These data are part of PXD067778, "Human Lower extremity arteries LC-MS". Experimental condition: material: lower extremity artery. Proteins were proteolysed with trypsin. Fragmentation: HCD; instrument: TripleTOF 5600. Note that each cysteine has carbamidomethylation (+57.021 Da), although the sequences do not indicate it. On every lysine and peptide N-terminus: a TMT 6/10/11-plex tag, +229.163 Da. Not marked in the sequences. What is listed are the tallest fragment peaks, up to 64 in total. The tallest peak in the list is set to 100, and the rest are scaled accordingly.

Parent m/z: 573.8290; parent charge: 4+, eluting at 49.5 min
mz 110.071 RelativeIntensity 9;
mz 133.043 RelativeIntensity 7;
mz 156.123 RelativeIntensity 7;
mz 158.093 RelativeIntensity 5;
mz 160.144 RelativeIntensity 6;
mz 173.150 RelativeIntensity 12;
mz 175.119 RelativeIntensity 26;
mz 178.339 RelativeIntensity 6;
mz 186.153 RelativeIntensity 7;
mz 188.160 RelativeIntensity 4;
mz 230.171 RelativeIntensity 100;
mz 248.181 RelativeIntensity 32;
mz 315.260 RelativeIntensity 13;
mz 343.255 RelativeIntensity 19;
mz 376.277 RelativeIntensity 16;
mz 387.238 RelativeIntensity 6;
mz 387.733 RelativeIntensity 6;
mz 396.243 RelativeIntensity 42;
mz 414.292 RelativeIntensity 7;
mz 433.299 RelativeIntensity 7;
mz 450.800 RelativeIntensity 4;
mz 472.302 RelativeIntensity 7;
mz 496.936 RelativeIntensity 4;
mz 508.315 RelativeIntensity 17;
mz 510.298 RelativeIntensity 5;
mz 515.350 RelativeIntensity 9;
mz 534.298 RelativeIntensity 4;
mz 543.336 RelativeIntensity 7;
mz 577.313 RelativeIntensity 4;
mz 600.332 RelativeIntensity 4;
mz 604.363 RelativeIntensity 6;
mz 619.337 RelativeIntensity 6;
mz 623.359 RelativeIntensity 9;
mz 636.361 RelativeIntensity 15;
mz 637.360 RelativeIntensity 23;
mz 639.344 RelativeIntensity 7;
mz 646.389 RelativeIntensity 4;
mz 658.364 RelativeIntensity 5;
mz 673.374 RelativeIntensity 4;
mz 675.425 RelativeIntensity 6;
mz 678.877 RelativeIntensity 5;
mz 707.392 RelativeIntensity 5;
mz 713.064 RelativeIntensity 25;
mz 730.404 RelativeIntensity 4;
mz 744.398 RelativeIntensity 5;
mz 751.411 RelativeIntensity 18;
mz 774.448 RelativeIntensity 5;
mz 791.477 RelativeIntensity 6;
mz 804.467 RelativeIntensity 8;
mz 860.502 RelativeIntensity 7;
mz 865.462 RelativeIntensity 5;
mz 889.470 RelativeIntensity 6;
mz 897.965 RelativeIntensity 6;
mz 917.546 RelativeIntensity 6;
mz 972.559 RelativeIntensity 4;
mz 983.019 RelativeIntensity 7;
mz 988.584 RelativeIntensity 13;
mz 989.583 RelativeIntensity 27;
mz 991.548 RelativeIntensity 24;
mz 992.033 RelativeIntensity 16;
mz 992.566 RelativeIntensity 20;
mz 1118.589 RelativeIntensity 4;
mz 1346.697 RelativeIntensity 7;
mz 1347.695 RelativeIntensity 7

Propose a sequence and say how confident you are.
- IAEKDEEIDQMKR [99%]

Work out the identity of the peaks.
cleaved tag = 230.17, y4++ = 396.24, y1 = 175.12, b7++ = 637.36, b1 = 343.26, b9++ = 751.41, b5++ = 508.32, a1 = 315.26, y2-NH3 = 515.35, y8++ = 639.34, b2 = 414.29, b3 = 543.34, y4-NH3++ = 387.73, y4 = 791.48, y1-NH3 = 158.09, y6++ = 510.30, y4-NH3 = 774.45, b4++ = 450.80, y3-NH3 = 646.39, AEKD internal = 673.37

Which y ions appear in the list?
y1, y4, y6 and y8.

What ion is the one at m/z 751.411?
Peak m/z 751.411 -> b9++: the first 9 residues (IAEKDEEID), charge 2+.

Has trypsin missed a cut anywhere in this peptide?
No cut occurred after K4 and K12, so the count is 2.

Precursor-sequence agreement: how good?
Using the theoretical m/z of 573.8264, one obtains an error of +4.6 ppm.